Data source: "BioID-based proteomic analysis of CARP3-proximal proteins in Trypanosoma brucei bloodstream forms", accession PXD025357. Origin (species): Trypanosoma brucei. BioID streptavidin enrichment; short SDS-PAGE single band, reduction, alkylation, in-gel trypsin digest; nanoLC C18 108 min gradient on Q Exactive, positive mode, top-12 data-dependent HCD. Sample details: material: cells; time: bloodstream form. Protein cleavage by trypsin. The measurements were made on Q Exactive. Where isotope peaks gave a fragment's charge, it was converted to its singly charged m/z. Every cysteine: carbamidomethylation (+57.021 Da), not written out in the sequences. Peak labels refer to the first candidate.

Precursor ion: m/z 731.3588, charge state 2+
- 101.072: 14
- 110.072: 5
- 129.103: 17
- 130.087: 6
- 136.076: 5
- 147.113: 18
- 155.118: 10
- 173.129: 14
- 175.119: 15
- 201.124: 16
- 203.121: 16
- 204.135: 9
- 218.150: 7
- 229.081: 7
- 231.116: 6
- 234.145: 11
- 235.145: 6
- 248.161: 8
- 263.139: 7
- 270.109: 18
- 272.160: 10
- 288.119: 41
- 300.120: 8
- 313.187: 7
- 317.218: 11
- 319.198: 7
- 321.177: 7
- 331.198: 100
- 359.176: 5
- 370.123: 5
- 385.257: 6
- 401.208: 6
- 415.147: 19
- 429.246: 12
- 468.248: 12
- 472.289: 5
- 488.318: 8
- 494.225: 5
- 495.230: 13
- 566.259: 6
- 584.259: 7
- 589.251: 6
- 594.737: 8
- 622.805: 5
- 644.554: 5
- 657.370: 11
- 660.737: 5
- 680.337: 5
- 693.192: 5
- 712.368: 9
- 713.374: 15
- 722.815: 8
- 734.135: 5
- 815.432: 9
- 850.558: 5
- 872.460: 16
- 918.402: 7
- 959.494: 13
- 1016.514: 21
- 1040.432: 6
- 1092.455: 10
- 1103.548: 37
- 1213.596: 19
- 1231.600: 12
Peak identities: [(175.119, "y1"), (385.257, "y3"), (472.289, "y4"), (657.370, "y7"), (815.432, "y9"), (872.460, "y10"), (959.494, "y11"), (1016.514, "y12"), (1103.548, "y13"), (1231.600, "y14"), (231.116, "b2"), (359.176, "b3"), (1213.596, "y14-H2O"), (203.121, "a2"), (101.072, "Q immonium")]
Suggested sequence: VMQSGSGGTGGASPLR
Confidence: 99%
Close rivals: none
Modifications: none | Mass error: -0.8 ppm | Share of listed intensity explained: 27% | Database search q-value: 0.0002 | Source protein: Uncharacterized protein (Tb07.21H15.140, Q57XT9) | Taxon: Trypanosoma brucei | Precursor neutral mass: 1460.703 Da